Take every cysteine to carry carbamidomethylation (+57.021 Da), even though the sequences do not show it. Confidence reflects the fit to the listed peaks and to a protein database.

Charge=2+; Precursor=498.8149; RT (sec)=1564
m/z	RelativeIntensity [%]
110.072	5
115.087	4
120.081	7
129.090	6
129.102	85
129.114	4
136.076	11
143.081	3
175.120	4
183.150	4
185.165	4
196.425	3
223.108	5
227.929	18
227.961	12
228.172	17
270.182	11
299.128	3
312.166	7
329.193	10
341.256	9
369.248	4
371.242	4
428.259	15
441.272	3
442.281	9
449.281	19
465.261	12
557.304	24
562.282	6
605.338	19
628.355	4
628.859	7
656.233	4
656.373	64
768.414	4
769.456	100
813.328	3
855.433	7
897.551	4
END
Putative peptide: VKIVEVGPR
Certainty: near certain
PTMs: none; Chemical formula: C45H81N13O12; Calculated mass: 995.6128 Da; Matched intensity: 52%; Precursor neutral mass: 995.615 Da; Stretches of unproven order: G7-P8
Fragment assignments: y1 = 175.120, y3 = 329.193, y4 = 428.259, y5 = 557.304, y6 = 656.373, y7 = 769.456, y8 = 897.551, y8(2+) = 449.281, b2 = 228.172, b3 = 341.256, y3-NH3 = 312.166, int IVEV = 441.272, R immonium = 129.114

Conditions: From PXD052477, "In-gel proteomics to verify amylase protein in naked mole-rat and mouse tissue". Species in the dataset: Mus musculus and Heterocephalus glaber. Sample details: extract: in-gel tryptic digest. The peptides result from digestion with trypsin. Peptides were fragmented with HCD and the spectra were recorded on Orbitrap Exploris 480.